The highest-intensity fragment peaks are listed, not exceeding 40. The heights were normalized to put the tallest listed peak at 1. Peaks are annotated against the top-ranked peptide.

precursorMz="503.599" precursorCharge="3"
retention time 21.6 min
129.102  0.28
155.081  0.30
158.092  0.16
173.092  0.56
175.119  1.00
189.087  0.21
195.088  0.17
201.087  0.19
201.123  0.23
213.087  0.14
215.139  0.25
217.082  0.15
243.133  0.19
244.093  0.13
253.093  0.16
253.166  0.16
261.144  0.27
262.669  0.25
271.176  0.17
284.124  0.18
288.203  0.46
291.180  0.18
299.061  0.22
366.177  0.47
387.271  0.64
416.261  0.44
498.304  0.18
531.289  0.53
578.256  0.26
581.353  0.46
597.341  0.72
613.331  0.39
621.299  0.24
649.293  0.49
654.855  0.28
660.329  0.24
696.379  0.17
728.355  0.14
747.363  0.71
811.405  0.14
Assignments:
y1 +R: 175.119
y2 +L: 288.203
y3 +V: 387.271
y4++ +H: 262.669
y5 +G: 581.353
y5++: 291.180
y6 +D: 696.379
y7 +D: 811.405
y10++ +IRI: 597.341
y11++ +D: 654.855
b2 +AE: 201.087
y1-NH3: 158.092
y2-NH3: 271.176
a2: 173.092
internal-GH: 195.088
internal-DIRI: 498.304
Peptide: AEDIRIDDGHVLR
Match probability: 99%
Modified residues: none
Elemental formula: C63H105N21O22
Monoisotopic mass: 1507.7743 Da
Explained intensity: 46%
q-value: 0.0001
Protein: Cyanovirin-N domain-containing protein (AA0117_g3940, A0A4Q4NM24)
Position in protein: 7-19
Peptide ends: one end was not made by the enzyme

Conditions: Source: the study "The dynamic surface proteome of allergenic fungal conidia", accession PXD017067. The sample: organism: Alternaria alternata; material: resting conidia. Digestion enzyme: trypsin. The instrument used was Q Exactive.